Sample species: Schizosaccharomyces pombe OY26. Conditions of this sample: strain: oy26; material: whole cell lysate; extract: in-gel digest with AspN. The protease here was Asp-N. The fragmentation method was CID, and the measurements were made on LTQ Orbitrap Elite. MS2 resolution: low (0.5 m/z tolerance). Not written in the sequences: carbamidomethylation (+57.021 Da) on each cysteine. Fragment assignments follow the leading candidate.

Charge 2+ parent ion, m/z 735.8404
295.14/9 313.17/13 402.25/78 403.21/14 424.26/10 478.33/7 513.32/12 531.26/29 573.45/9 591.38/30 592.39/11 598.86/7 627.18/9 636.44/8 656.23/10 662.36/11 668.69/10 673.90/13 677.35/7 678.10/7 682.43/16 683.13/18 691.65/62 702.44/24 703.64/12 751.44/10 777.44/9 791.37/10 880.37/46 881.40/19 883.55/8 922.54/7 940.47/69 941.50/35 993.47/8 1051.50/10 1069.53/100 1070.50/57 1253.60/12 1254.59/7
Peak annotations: 402.25 y4, 531.26 y5, 751.44 y7, 880.37 y8, 993.47 y9, 478.33 b4, 591.38 b5, 777.44 b7, 940.47 b8, 1069.53 b9, 1253.60 b11, 691.65 b12^2, 513.32 y5-18, 677.35 y6-17, 313.17 b3-18, 573.45 b5-18, 702.44 b6-18, 922.54 b8-18, 1051.50 b9-18, 403.21 y4+i, 592.39 b5+i, 703.64 b6-18+i, 881.40 y8+i, 941.50 b8+i, 1070.50 b9+i, 1254.59 b11+i
Candidates:
- DKSFIEGYEPSQA | 0.99
Modified residues: none; Monoisotopic mass: 1469.6674 Da; Error: -0.8 ppm; Bonds covered: 8 of 12; Protein match: Elongation factor 1-beta (tef5, O74173); Location: 21-33; Residues whose order the peaks leave open: D1-F4, P10-S11